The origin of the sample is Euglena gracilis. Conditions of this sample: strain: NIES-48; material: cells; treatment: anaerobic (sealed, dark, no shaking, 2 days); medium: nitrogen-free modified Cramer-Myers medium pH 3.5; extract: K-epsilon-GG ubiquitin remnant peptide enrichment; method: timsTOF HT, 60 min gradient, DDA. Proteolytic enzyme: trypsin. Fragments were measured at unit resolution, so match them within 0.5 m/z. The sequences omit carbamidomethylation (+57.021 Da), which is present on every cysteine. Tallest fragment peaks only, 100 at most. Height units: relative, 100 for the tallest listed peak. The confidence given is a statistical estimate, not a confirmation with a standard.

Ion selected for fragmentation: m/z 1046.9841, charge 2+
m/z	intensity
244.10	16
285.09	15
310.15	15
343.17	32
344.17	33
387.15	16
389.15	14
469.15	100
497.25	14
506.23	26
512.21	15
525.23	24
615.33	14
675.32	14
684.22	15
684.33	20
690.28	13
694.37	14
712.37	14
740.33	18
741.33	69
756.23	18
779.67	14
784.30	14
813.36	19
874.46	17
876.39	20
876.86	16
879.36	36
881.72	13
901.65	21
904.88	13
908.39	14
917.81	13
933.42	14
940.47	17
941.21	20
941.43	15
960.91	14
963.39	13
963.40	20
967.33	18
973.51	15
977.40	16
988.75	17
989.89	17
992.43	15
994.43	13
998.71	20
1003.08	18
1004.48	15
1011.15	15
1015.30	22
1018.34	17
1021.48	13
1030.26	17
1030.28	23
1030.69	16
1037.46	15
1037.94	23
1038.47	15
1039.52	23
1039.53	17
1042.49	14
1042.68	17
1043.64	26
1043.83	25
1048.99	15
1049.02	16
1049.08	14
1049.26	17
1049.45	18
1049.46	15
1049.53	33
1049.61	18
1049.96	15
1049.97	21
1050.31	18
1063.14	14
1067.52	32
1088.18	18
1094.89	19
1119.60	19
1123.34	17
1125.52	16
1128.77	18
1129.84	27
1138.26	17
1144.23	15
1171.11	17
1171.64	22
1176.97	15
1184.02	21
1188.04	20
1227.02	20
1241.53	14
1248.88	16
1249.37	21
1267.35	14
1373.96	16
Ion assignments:
310.15 y_2
512.21 y_4
740.33 y_6
1067.52 y_9
244.10 b_3
343.17 b_4
506.23 b_5
879.36 b_8
1125.52 b_10
1037.94 precursor-H2O 2+
Peptide candidates:
1. ATAVYDEEFVDIDLSDYK 99%
PTMs: none | Chemical formula: C94H137N19O35 | Theoretical neutral mass: 2091.9524 Da | Precursor mass error: +0.6 ppm | Bond coverage: 9 of 17 | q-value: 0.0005 | From protein: thioredoxin-dependent peroxiredoxin (prx2, W8VVL3) | Position in protein: 149-166 | Order not shown by the fragments: A1-A3, D6-E8, D11-I12, D13-L14, S15-D16, Y17-K18